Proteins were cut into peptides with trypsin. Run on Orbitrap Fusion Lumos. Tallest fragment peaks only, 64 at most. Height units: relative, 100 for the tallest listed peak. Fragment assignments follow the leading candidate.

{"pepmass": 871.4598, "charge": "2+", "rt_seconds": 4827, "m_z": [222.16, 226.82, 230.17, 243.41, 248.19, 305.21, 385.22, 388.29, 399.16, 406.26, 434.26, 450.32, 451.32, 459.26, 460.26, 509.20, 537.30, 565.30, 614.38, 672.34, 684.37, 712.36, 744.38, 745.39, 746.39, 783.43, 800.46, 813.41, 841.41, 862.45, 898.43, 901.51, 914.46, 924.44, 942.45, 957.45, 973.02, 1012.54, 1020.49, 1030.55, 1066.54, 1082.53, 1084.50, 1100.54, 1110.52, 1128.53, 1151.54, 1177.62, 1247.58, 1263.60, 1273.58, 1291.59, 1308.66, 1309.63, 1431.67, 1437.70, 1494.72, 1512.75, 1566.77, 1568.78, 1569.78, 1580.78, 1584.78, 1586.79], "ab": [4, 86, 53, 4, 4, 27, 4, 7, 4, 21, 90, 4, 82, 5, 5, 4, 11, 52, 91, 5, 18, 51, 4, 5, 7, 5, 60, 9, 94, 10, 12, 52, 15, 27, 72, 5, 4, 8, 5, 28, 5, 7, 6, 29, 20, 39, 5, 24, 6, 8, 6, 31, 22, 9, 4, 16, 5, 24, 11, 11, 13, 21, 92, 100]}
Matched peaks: y1 +K(tmtpro) at 451.32, y2 +Y at 614.38, y3 +W at 800.46, y4 +T at 901.51, y5 +E at 1030.55, y6 +F at 1177.62, y7 +M at 1308.66, b1 +(tmtpro)-E at 434.26, b2 +M at 565.30, b3 +F at 712.36, b4 +E at 841.41, b5 +T at 942.45, b6 +W at 1128.53, b7 +Y at 1291.59, y3-NH3 at 783.43, y5-H2O at 1012.54, b5-H2O at 924.44, b6-H2O at 1110.52, b7-H2O at 1273.58, a1 at 406.26, a2 at 537.30, a3 at 684.37, a4 at 813.41, a5 at 914.46, a6 at 1100.54, a7 at 1263.60, p-H2O 2+ at 862.45, MFET internal at 509.20, intact tag at 305.21
Rank 1: (tmtpro)-EMFETWYK(tmtpro), 0.99
Modified residues: a TMTpro tag on the N-terminus and a TMTpro tag on K8; Chemical formula: C70[13C]14H122N12[15N]4O21S; Calculated mass: 1740.9042 Da; Intensity explained: 64%; Residues the ladder does not order: none